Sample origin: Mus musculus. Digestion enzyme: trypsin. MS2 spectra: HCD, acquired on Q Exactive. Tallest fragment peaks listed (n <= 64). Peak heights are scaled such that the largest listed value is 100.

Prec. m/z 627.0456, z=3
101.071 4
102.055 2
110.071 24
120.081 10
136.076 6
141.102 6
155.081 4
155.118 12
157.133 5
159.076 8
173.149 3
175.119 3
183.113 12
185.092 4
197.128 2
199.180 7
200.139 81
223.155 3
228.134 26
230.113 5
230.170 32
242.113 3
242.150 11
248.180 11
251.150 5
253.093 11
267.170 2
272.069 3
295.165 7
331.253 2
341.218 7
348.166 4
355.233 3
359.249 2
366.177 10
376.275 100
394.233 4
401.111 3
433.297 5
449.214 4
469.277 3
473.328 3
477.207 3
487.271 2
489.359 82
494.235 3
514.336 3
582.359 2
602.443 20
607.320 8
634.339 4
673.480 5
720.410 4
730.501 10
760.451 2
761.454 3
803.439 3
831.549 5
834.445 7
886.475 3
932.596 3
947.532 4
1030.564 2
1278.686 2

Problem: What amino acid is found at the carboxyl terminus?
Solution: Lysine [K].

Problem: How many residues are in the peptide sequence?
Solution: 15 residues long.

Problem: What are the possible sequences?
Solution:
1. NILQLHDLTTGALLK(+229.16): 0.99

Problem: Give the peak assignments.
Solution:
101.071 imm(Q)
110.071 imm(H)
159.076 int(TG)
200.139 a2
223.155 int(LH-28)
228.134 b2
230.113 int(TGA)
230.170 intact tag
242.150 int(LQ)
251.150 int(LH)
253.093 int(HD)
341.218 b3
355.233 int(ILQ)
359.249 y1-17
366.177 int(LHD)
376.275 y1
469.277 b4
489.359 y2
494.235 int(QLHD)
514.336 y8-18^2
582.359 b5
602.443 y3
673.480 y4
730.501 y5
831.549 y6
834.445 b7
932.596 y7
947.532 b8
1030.564 b9-18